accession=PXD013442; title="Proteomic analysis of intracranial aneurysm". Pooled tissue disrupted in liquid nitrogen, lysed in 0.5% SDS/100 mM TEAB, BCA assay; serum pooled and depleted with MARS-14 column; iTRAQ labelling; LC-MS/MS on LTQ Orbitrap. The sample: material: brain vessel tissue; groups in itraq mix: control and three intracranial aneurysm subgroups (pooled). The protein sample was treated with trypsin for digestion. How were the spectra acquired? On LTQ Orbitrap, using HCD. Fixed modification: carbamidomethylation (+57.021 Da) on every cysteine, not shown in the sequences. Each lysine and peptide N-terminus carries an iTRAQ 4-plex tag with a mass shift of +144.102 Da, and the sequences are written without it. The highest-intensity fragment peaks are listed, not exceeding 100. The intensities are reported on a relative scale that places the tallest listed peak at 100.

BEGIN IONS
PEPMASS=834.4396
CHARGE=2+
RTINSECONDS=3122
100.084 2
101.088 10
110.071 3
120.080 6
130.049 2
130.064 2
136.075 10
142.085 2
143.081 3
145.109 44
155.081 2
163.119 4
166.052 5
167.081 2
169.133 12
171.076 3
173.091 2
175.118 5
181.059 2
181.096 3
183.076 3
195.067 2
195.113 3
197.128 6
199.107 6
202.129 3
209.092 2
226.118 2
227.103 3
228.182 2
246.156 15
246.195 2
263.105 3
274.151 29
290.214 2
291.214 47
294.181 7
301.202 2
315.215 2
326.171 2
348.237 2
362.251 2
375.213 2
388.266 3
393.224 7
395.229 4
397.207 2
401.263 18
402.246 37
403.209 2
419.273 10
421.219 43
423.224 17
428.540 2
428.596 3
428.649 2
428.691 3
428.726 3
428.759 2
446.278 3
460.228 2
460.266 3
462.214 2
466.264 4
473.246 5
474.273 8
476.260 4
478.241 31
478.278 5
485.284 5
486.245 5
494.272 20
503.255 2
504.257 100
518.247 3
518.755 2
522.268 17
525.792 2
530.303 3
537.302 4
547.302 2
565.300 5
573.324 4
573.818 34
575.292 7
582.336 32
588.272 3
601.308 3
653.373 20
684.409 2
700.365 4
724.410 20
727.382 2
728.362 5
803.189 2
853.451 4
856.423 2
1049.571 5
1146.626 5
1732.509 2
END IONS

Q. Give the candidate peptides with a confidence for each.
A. EFTPPVQ(+0.98)AAYQK
Certainty: secure, 99%
Other contenders: nothing close

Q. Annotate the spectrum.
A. [(504.257, "b3-H2O"), (291.214, "y1"), (145.109, "intact tag"), (421.219, "b2"), (402.246, "y2-NH3"), (573.818, "y9²⁺"), (582.336, "y3"), (274.151, "b1"), (724.410, "y5"), (653.373, "y4"), (494.272, "a3"), (401.263, "y2-H2O"), (522.268, "b3"), (423.224, "int(PPVQ(+0.98))"), (246.156, "a1"), (169.133, "int(PV-CO)"), (419.273, "y2"), (136.075, "imm Y"), (393.224, "a2"), (294.181, "int(PPV)"), (199.107, "int(TP)"), (120.080, "imm F"), (197.128, "int(PV)"), (565.300, "int(PPVQ(+0.98)AA)"), (1146.626, "y9"), (1049.571, "y8"), (853.451, "y6"), (395.229, "int(TPPV)"), (143.081, "int(AA)"), (195.113, "int(PP)"), (601.308, "b4-H2O"), (181.096, "int(TP-H2O)"), (326.171, "int(PVQ(+0.98))"), (397.207, "int(PVQ(+0.98)A)"), (403.209, "b2-H2O")]